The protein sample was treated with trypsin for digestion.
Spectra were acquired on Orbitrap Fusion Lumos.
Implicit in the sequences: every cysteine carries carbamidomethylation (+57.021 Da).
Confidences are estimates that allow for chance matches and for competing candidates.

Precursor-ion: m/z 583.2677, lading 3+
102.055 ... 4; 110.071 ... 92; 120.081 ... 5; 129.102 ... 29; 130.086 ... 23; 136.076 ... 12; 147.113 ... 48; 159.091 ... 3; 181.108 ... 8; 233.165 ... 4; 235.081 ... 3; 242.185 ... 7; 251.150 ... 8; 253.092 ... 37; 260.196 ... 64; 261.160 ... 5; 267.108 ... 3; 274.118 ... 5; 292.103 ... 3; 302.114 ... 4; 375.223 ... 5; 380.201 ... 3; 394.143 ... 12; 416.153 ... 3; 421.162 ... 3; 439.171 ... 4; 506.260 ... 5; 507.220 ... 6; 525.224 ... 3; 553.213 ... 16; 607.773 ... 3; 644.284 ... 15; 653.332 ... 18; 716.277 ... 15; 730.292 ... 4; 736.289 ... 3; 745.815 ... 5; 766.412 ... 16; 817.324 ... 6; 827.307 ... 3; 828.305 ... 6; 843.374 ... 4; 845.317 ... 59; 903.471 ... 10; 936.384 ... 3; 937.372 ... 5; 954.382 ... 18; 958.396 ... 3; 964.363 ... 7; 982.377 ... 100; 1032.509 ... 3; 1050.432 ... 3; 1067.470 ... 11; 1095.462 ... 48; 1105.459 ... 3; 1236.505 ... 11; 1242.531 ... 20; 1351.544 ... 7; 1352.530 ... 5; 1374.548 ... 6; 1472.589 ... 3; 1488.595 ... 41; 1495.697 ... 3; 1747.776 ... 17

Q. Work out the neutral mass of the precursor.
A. The m/z less the proton mass (1.00728), all multiplied by 3, is 1746.781 Da.

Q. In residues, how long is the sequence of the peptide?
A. Residues: 13.

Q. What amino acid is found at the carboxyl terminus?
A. Residue: lysine (K).

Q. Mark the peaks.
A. y1 147.113, y2 260.196, y3 375.223, y4 506.260, y5 653.332, y6 766.412, y7 903.471, y8 1032.509, y11 1495.697, b2 253.092, b3 439.171, b4 553.213, b5 716.277, b6 845.317, b7 982.377, b8 1095.462, b9 1242.531, b11 1488.595, y1-H2O 129.102, y1-NH3 130.086, y2-H2O 242.185, b2-H2O 235.081, b3-H2O 421.162, b6-H2O 827.307, b7-H2O 964.363, b11-NH3++ 736.289, a6 817.324, a7 954.382, a8 1067.470, precursor 1747.776, int(LF-CO) 233.165, int(HL) 251.150, int(LF) 261.160, int(EH) 267.108, int(DW-CO) 274.118, int(DW) 302.114, int(FMD) 394.143, int(DWN) 416.153, imm(E) 102.055, imm(H) 110.071, imm(F) 120.081, imm(Y) 136.076, imm(W) 159.091

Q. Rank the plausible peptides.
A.
* HDWNYEHLFMDIK (prob. 0.99)

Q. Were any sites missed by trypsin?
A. No missed cleavages.

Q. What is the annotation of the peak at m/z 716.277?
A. m/z 716.277 is labelled b5, which refers to the first 5 residues (HDWNY), charge 1+.